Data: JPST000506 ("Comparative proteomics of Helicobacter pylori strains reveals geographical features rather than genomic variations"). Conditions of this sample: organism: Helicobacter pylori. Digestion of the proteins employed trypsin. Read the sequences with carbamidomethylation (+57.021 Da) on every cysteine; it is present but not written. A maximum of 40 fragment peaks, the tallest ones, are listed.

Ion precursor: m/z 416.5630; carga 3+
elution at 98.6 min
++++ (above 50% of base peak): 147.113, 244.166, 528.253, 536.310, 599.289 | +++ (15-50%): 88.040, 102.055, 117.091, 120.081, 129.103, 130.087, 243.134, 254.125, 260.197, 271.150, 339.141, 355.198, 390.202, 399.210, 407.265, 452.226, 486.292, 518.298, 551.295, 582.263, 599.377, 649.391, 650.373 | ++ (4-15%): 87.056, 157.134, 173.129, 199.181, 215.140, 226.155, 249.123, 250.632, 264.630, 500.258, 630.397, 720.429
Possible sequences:
1. NRQEALEFLK [99%]
Modifications: none | Elemental formula: C55H90N16O17 | Calculated mass: 1246.6670 Da | Explained intensity: 63% | Backbone bonds with an ion: 8 of 9 | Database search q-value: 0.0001 | Neutral mass: 1246.667 Da | Residues the ladder does not order: N1-R2
Peaks accounted for: {"87.056": "a(1)", "102.055": "Imm-E", "120.081": "Imm-F", "129.103": "y(1)-18", "130.087": "y(1)-17", "147.113": "y(1)", "215.140": "int. LE-28", "243.134": "int. LE", "254.125": "b(2)-17", "260.197": "y(2)", "264.630": "b(4)(2+)", "271.150": "b(2)", "390.202": "int. LEF", "399.210": "b(3)", "407.265": "y(3)", "500.258": "a(4)", "518.298": "y(4)-18", "528.253": "b(4)", "536.310": "y(4)", "582.263": "b(5)-17", "599.289": "b(5)", "649.391": "y(5)", "720.429": "y(6)"}
Likely also present: NSHLVVLIEPK/3 at m/z 416.92, with y(2) 244.166, b(3) 339.141, b(4) 452.226, y(4) 486.292, b(5) 551.295, y(5) 599.377